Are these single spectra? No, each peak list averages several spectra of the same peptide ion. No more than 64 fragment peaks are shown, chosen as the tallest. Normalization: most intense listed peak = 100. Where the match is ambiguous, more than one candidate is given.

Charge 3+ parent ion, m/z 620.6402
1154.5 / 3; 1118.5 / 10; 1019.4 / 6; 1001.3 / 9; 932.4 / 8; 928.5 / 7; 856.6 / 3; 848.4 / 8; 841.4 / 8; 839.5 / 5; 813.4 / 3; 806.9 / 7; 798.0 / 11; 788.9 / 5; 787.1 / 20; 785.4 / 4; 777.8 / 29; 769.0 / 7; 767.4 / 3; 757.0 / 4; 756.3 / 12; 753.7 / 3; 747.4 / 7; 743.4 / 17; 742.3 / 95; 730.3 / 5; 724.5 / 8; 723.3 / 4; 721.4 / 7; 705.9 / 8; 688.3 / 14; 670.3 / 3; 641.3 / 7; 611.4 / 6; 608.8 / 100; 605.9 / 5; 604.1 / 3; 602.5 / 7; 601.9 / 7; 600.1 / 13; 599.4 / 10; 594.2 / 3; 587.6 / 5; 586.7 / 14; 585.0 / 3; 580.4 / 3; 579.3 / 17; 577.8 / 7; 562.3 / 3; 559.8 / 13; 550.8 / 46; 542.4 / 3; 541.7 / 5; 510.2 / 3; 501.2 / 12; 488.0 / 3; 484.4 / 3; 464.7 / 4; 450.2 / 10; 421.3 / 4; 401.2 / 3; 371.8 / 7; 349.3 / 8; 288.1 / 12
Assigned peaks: {"b2": 288.1, "y3": 349.3, "b3": 401.2, "y4": 450.2, "y8(2+)": 464.7, "b9-18(2+)": 501.2, "b9(2+)": 510.2, "b10-18(2+)": 550.8, "b10(2+)": 559.8, "y5": 579.3, "y5 isotope": 580.4, "y10(2+)": 586.7, "b11(2+)": 641.3, "b6-18": 670.3, "b6": 688.3, "b12(2+)": 705.9, "y13(2+)": 730.3, "y6": 742.3, "y6 isotope": 743.4, "b13(2+)": 756.3, "b7-18": 767.4, "y14-18(2+)": 777.8, "b7": 785.4, "y14(2+)": 787.1, "b14-18(2+)": 798.0, "b14(2+)": 806.9, "y7": 841.4, "y8": 928.5, "b8": 932.4, "b9": 1019.4, "b10": 1118.5, "y10-18": 1154.5}
Best hit: TWLSEAPFSVYETTTK
P(correct): 99%
Elemental formula: C86H126N18O28
Intensity explained: 61%
Bond coverage: 11 of 15
Protein: Mitochondrial import inner membrane translocase subunit tim44 (tim44, O60084)
Location: 311-326
Protein's organism: Schizosaccharomyces pombe

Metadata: The sample is from Schizosaccharomyces pombe. Acquired with CID fragmentation. Fragment tolerance: 0.5 m/z.